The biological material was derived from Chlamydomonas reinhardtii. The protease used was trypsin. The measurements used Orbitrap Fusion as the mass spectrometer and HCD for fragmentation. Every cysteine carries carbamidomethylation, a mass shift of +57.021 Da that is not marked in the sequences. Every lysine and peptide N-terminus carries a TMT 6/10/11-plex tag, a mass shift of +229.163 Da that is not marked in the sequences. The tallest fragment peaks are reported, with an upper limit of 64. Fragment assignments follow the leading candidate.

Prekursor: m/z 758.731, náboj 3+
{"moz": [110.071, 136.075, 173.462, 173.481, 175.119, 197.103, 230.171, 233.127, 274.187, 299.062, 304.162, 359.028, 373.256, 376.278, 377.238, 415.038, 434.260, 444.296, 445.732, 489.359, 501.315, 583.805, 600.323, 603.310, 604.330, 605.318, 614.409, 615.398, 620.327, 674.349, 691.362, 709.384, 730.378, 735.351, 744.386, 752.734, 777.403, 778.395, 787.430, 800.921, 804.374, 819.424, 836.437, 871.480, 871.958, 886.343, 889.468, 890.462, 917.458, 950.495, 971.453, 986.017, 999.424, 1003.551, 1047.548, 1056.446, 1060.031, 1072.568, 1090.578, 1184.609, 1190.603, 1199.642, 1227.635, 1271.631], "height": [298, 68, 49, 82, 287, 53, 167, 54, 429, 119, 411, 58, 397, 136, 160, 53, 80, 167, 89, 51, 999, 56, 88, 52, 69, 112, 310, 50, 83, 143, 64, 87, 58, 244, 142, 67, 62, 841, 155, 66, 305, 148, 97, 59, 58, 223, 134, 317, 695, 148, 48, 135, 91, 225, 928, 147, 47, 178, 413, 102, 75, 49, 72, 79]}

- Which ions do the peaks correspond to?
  {"175.119": "y1 +R", "304.162": "y2 +E", "603.310": "y5 +ALD", "674.349": "y6 +A", "787.430": "y7 +L", "950.495": "y8 +Y", "1047.548": "y9 +P", "1184.609": "y10 +H", "1271.631": "y11 +S", "444.296": "b2 +LT", "604.330": "b3 +C", "691.362": "b4 +S", "819.424": "b5 +Q", "890.462": "b6 +A", "1003.551": "b7 +L", "1090.578": "b8 +S", "1227.635": "b9 +H", "744.386": "b11++ +PY", "800.921": "b12++ +L", "836.437": "b13++ +A", "871.958": "b14++ +A", "986.017": "b16++ +LD", "583.805": "y10-H2O++", "1072.568": "b8-H2O", "605.318": "b9-H2O++", "1199.642": "a9", "752.734": "prec-H2O+++", "110.071": "immonium H", "136.075": "immonium Y", "230.171": "whole tag"}

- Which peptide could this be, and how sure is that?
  {"LTCSQALSHPYLAALDER": 0.99}

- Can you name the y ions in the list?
  y1, y2, y5, y6, y7, y8, y9, y10 and y11.

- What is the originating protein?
  Protein kinase domain-containing protein (CHLRE_12g538300v5, A0A2K3D5B0), residues 300 to 317; number of other genes with the same peptide: 1.

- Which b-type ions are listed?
  b2, b3, b4, b5, b6, b7, b8, b9, b11, b12, b13, b14 and b16.

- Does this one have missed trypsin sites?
  No.